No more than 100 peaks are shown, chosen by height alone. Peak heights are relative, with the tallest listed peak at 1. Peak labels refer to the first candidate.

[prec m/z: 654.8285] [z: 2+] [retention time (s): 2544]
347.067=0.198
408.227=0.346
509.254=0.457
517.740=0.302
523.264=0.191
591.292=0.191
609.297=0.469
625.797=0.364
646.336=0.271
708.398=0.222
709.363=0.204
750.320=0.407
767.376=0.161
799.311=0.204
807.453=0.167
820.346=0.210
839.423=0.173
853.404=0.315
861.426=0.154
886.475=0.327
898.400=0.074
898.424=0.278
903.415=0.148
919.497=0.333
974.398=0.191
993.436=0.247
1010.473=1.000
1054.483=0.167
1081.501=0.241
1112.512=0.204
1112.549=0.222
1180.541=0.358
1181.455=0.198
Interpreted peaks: y3 = 408.227, y5-H2O = 591.292, y5 = 609.297, y7 = 839.423, y9-NH3 = 993.436, y9 = 1010.473
Peptide call: GQINGMVSNFNK
Assignment confidence: fairly confident, 90%
Formula: C55H89N17O18S | Mass error: +10.1 ppm | Bonds covered: 4 of 11 | From protein: Phospholipid/cholesterol/gamma-HCH transport system substrate-binding protein (SAMN05444388_10254, A0A1M5IDS1) | Position in protein: 205-216 | Organism: Flavobacterium johnsoniae

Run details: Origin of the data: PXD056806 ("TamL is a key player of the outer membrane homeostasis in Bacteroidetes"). The origin of the sample is Flavobacterium johnsoniae. Recorded for this sample: medium: CYE medium. Protein cleavage by trypsin. MS instrument: timsTOF Pro.